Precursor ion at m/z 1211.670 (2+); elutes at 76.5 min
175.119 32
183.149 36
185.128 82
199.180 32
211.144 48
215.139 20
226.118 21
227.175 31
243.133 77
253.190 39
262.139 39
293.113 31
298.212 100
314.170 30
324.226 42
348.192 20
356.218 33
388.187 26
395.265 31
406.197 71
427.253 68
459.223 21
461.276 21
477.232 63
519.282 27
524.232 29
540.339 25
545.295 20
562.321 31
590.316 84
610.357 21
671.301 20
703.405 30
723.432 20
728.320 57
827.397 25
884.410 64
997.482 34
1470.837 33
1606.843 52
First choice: LAIIEYIPLLASQLGVGFFDDK
Chance of being right: 98%
Molecular formula: C116H180N24O32; Bonds covered: 12 of 21
Assignments: 185.128 [b2], 262.139 [y2], 298.212 [b3], 324.226 [IPL internal], 356.218 [IIE internal], 388.187 [IEY-H2O internal], 395.265 [PLLA internal], 406.197 [IEY internal], 427.253 [AIIE internal], 519.282 [IIEY internal], 524.232 [y4], 540.339 [b5], 610.357 [PLLASQ internal], 671.301 [y5], 703.405 [b6], 728.320 [y6], 827.397 [y7], 884.410 [y8], 997.482 [y9], 1606.843 [y15]

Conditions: The protease here was trypsin. Method used for fragmentation: HCD.